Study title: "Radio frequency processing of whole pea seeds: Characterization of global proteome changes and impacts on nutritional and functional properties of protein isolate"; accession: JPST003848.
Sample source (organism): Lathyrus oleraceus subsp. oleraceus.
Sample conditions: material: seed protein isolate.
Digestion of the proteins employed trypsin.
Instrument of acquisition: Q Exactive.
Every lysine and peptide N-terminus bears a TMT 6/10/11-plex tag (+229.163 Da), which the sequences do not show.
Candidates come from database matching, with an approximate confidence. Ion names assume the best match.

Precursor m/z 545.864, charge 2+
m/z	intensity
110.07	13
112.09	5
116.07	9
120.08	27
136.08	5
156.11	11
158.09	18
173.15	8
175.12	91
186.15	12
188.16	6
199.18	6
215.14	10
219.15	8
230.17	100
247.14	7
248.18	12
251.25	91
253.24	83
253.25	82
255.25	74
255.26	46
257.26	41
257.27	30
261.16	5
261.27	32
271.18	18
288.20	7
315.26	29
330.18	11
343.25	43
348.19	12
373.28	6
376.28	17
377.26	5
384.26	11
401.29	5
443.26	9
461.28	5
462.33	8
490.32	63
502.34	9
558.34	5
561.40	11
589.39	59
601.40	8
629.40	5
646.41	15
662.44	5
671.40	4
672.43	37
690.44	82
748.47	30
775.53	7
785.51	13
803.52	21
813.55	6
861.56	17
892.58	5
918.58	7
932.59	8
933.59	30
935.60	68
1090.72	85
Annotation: 112.09 = Imm-R-NH3; 120.08 = Imm-F; 158.09 = y1-NH3; 175.12 = y1; 230.17 = whole tag; 271.18 = y2-NH3; 288.20 = y2; 315.26 = a1; 330.18 = internal FVT-H2O; 343.25 = b1; 348.19 = internal FVT; 384.26 = y3-NH3; 401.29 = y3; 461.28 = internal FVTL; 462.33 = a2; 490.32 = b2; 502.34 = y4; 561.40 = a3; 589.39 = b3; 601.40 = y5; 662.44 = a4; 672.43 = b4-H2O; 690.44 = b4; 748.47 = y6; 775.53 = a5; 785.51 = b5-H2O; 803.52 = b5; 1090.72 = precursor
Best candidate: LFVTLIR
Conf.: secure
Monoisotopic mass: 1089.7113 Da
Share of listed intensity explained: 51%
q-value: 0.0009
From protein: GST C-terminal domain-containing protein (KIW84_073358, A0A9D4ZX85)
Residues: 270-276
Protein's organism: Pisum sativum
Neutral mass: 1089.713 Da